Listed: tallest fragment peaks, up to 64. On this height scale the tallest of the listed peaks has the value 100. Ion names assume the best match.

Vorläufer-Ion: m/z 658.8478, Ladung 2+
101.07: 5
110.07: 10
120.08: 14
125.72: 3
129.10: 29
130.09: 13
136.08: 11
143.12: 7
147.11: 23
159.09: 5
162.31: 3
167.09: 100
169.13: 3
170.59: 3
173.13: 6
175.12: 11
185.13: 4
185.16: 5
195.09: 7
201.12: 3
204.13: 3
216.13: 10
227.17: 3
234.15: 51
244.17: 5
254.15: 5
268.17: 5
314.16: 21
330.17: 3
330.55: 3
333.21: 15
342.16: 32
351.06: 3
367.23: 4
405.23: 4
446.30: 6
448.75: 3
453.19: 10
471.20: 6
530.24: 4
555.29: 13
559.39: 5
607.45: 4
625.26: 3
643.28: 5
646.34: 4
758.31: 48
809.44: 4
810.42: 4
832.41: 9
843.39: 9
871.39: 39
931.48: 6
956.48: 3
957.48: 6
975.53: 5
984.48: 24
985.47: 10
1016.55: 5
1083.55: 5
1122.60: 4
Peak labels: y1 +K at 147.11, y2 +S at 234.15, y3 +V at 333.21, y4 +L at 446.30, y5 +I at 559.39, y9 at 975.53, y10 +F at 1122.60, b1 +[Carbamidomethyl]-H at 195.09, b2 +F at 342.16, b3 +E at 471.20, b5 +AT at 643.28, b6 +D at 758.31, b7 +I at 871.39, b8 +L at 984.48, b9 +V at 1083.55, y1-H2O at 129.10, y1-NH3 at 130.09, y2-H2O at 216.13, b3-H2O at 453.19, a1 at 167.09, a2 at 314.16, a8 at 956.48, int. IL at 227.17, int. TDI at 330.17, imm(H) at 110.07, imm(F) at 120.08
Sequences that fit: {"[Carbamidomethyl]-HFEATDILVSK": "more likely than not, 75%", "H[Carbamidomethyl]FEATDILVSK": "less likely, 15%"}
These differ only in where the modification sits.
Protein: Eukaryotic translation initiation factor 5B (EIF5B, O60841)

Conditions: The study covers Escherichia coli and Homo sapiens. Digestion: trypsin. Fragmentation type: HCD.